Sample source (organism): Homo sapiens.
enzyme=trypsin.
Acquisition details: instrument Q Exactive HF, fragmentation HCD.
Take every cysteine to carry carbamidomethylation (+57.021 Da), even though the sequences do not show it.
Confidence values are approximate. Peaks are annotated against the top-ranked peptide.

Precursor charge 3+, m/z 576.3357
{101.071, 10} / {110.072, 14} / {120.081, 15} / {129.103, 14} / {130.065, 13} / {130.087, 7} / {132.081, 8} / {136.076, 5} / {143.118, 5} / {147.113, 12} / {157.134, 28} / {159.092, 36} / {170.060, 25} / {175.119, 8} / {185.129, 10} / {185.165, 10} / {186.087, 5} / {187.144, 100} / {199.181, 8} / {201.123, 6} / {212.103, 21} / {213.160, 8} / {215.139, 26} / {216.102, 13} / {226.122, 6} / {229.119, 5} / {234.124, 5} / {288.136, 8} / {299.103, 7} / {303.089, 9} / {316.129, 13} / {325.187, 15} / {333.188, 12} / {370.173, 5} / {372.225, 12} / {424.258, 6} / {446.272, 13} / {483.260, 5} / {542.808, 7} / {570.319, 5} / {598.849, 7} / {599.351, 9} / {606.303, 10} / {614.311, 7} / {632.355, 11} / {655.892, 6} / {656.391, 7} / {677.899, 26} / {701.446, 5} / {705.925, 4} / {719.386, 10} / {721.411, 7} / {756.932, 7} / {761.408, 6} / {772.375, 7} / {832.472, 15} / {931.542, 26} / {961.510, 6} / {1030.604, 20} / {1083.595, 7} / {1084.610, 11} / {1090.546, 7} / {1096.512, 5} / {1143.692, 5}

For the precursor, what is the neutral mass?
1725.985 Da, i.e. (m/z − 1.00728) × 3.

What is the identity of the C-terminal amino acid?
K, that is, lysine.

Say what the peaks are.
y1 147.113, y4 446.272, y5 606.303, y6 719.386, y7 832.472, y8 931.542, y9 1030.604, y10 1143.692, y12^2 677.899, y13^2 721.411, y14^2 756.932, b2 215.139, y1-H2O 129.103, y1-NH3 130.087, y3-NH3 372.225, a2 187.144, internal-PNI 325.187, internal-ASPN 370.173, internal-PNIV 424.258

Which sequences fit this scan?
TLASPNIVVILCGNKK (0.99)
Likely interfering peptide: ALANMHESLEWLASR [z=3] - y1 175.119, b2 185.129, y3 333.188, y5 632.355, y8 961.510, b10 1096.512